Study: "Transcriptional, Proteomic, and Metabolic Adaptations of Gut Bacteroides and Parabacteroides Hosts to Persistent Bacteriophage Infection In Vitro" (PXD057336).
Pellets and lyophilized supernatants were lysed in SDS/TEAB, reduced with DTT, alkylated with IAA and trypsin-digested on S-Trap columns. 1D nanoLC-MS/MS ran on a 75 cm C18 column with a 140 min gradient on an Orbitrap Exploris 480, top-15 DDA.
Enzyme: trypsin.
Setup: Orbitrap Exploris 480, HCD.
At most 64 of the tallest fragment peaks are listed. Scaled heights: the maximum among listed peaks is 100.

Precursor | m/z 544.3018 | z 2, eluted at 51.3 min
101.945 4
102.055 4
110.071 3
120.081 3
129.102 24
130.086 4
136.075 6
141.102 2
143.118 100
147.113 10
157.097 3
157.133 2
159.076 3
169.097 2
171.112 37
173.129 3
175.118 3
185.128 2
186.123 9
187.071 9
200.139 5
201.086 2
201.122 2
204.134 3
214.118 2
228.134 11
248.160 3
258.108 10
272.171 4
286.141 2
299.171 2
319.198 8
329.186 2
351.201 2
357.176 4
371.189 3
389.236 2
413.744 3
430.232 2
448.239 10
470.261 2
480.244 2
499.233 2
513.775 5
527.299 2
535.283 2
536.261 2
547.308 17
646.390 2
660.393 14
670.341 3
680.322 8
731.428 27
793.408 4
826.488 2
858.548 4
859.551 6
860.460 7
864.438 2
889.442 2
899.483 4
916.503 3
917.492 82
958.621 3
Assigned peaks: 147.113 -> y1+ | 248.160 -> y2+ | 319.198 -> y3+ | 448.239 -> y4+ | 547.308 -> y5+ | 660.393 -> y6+ | 731.428 -> y7+ | 917.492 -> y9+ | 171.112 -> b2+ | 228.134 -> b3+ | 357.176 -> b4+ | 129.102 -> y1-H2O+ | 130.086 -> y1-NH3+ | 430.232 -> y4-H2O+ | 899.483 -> y9-H2O+ | 143.118 -> a2+ | 200.139 -> a3+ | 157.097 -> int. VG | 157.133 -> int. AI-CO | 159.076 -> int. GE-CO | 185.128 -> int. AI | 187.071 -> int. GE | 201.086 -> int. EA | 258.108 -> int. GEA | 286.141 -> int. VGE | 371.189 -> int. GEAI | 102.055 -> imm. E
Leading candidate: AVGEAIVEATK, probability 99%
Mods: none; Molecular formula: C47H82N12O17; Calculated mass: 1086.5921 Da; Precursor error: -2.8 ppm; Explained intensity: 77%; Residues whose order the peaks leave open: A1-V2